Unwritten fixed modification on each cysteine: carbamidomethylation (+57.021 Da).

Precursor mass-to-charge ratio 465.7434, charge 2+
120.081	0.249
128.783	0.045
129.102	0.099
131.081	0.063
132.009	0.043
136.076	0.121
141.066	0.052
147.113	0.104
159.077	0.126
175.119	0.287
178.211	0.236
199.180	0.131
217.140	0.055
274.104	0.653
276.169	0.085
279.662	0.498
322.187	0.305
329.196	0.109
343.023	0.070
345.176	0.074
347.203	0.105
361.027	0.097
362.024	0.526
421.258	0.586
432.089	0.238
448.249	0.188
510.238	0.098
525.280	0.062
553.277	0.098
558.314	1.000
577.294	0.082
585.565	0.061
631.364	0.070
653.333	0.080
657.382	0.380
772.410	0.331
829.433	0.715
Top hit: TGDVHVFR, 99%
Modified residues: none
Elemental formula: C41H63N13O12
Precursor mass error: +0.4 ppm
Matched intensity: 66%
Cleavages seen: 7 of 7
Source protein: Speckle targeted PIP5K1A-regulated poly(A) polymerase-like (LOC113496117, A0A7E5VRX5)
Taxon: Trichoplusia ni
Measured neutral mass: 929.472 Da
Residues whose order the peaks leave open: none
Fragment ions: 175.119 [y_1] | 322.187 [y_2] | 421.258 [y_3] | 558.314 [y_4] | 279.662 [y_4++] | 657.382 [y_5] | 329.196 [y_5++] | 772.410 [y_6] | 829.433 [y_7] | 159.077 [b_2] | 274.104 [b_3] | 141.066 [b_2-H2O] | 131.081 [a_2] | 120.081 [F immonium]

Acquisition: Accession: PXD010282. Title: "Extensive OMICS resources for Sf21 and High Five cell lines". Species listed for the study: Spodoptera frugiperda and Trichoplusia ni. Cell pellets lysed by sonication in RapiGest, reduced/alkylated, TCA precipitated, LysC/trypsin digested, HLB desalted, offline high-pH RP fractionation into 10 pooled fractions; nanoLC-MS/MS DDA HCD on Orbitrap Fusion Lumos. Conditions of this sample: strain: High Five; material: cells; extract: tryptic peptides, high pH reversed-phase prefractionated; method: MaxQuant Andromeda peak list, HCD FTMS. Digestion: trypsin. These are deconvoluted peaks, so an ion of higher charge, the precursor included, can appear at its 1+ m/z.